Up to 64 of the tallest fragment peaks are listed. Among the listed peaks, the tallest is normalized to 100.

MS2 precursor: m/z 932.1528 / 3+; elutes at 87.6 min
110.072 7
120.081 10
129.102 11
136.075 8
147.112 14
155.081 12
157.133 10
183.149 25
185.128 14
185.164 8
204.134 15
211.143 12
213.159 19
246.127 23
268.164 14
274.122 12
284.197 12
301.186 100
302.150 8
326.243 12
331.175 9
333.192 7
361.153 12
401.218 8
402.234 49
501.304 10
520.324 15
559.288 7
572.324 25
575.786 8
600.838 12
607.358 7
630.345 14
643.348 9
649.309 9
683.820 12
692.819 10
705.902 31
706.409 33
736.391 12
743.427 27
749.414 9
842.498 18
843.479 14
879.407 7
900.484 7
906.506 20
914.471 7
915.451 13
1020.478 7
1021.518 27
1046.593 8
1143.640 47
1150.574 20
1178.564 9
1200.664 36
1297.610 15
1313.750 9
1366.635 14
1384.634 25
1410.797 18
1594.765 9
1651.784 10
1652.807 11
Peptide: ALVVHSEGLDEM(+15.99)SPLGPGFVLEVTPGK (prob. 99%)
Mods: oxidation on M12 | Molecular formula: C125H200N30O40S | Mass error: +3.8 ppm | Share of listed intensity explained: 84% | Observed mass: 2793.437 Da | Order taken from the database: A1-L2, V4-H5, G8-L9, G18-F19
Explained peaks:
147.112  y1 +K
204.134  y2 +G
301.186  y3 +P
402.234  y4 +T
501.304  y5 +V
630.345  y6 +E
743.427  y7 +L
842.498  y8 +V
1046.593  y10 +GF
1143.640  y11 +P
572.324  y11++
1200.664  y12 +G
600.838  y12++
1313.750  y13 +L
1410.797  y14 +P
705.902  y14++
749.414  y15++ +S
185.128  b2 +AL
284.197  b3 +V
520.324  b5 +VH
607.358  b6 +S
736.391  b7 +E
906.506  b9 +GL
1021.518  b10 +D
1150.574  b11 +E
575.786  b11++
1297.610  b12 +M(+15.99)
649.309  b12++
1384.634  b13 +S
692.819  b13++
1594.765  b15 +PL
1651.784  b16 +G
129.102  y1-H2O
1366.635  b13-H2O
683.820  b13-H2O++
157.133  a2
155.081  int. GP
183.149  int. PL-CO
185.164  int. LV-CO
211.143  int. PL
213.159  int. LV
268.164  int. PLG
302.150  int. PGF
401.218  int. PGFV
643.348  int. PGFVLE
110.072  immonium H
120.081  immonium F
706.409  y14++ iso1

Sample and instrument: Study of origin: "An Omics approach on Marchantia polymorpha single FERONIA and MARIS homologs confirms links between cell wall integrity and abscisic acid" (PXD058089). Taxon: Marchantia polymorpha. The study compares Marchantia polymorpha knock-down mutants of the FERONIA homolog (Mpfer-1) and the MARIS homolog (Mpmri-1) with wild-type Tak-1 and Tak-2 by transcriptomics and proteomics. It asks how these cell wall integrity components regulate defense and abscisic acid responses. Sample details: run type: fraction series; material: thallus with rhizoids; pooled conditions: Tak-1, Tak-2, Mpfer-1, Mpmri-1; extract: strong cation exchange fractionation; fraction: SCX fraction 8. The enzyme used for digestion was trypsin. Acquisition details: instrument Q Exactive Plus, fragmentation HCD.